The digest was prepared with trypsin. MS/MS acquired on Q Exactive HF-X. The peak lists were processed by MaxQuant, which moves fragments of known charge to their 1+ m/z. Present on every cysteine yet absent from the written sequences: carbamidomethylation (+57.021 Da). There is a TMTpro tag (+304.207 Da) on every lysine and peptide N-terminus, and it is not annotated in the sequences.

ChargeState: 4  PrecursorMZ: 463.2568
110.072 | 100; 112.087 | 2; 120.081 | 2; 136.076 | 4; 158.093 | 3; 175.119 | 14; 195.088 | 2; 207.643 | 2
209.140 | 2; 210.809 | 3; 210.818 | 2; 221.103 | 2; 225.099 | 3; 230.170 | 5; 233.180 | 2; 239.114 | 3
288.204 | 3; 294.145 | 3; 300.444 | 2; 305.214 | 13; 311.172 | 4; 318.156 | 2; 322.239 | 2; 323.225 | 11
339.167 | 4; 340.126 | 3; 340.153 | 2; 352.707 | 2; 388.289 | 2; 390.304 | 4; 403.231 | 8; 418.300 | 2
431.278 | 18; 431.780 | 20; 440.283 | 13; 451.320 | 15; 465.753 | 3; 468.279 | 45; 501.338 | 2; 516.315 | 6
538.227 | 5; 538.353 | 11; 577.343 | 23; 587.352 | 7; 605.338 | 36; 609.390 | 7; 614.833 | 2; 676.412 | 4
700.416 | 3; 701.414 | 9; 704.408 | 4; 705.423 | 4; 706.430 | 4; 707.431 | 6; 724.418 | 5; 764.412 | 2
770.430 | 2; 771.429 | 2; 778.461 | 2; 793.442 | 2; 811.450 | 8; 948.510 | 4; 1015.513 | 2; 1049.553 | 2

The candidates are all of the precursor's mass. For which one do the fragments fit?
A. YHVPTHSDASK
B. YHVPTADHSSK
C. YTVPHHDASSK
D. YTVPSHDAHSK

A
The number of matched b and y ions is 11 for A, 8 for B, 5 for C and 3 for D.

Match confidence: very high
Assignments: 451.320 (y1); 538.353 (y2); 609.390 (y3); 724.418 (y4); 811.450 (y5); 948.510 (y6); 1049.553 (y7); 468.279 (b1); 605.338 (b2); 704.408 (b3); 352.707 (b3^2); 793.442 (y5-H2O); 465.753 (y6-H2O^2); 614.833 (y9-NH3^2); 440.283 (a1); 577.343 (a2); 676.412 (a3); 221.103 (internal TH-H2O); 225.099 (internal HS); 239.114 (internal TH); 340.126 (internal HSD); 538.227 (internal PTHSD); 110.072 (immonium H); 136.076 (immonium Y); 305.214 (tag ion)